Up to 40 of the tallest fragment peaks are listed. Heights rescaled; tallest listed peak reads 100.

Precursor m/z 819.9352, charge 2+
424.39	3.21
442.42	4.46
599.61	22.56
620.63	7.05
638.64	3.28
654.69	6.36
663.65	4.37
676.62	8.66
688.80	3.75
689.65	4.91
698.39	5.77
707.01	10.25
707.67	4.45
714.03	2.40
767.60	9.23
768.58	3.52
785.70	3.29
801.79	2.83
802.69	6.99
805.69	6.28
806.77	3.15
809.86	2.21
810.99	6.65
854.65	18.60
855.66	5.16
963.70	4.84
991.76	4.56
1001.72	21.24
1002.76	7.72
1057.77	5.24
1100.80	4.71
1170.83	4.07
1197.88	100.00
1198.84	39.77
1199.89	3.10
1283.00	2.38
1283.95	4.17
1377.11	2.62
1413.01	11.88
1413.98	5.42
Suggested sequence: LISQPVFSFW[Dioxidation]LNR (confidence 0.85)
Modified residues: dioxidation on W10
Chemical formula: C78H115N19O20
Share of listed intensity explained: 70%
Backbone bonds with an ion: 7 of 12
Identified fragments: b4-H2O 424.39, b4 442.42, y9(2+) 599.61, b6 638.64, y10(2+) 663.65, y11(2+) 707.01, y5 767.60, b7 785.70, y6 854.65, a9 991.76, y7 1001.72, y8 1100.80, y9 1197.88, y9 M+1 1198.84, y11 1413.01, y11 M+1 1413.98

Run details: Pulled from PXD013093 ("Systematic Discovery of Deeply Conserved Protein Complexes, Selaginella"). This sample is of Selaginella moellendorffii origin. The digestion used trypsin. Recorded on Orbitrap Fusion Lumos. Low-resolution MS/MS; allow 0.5 m/z on fragment masses.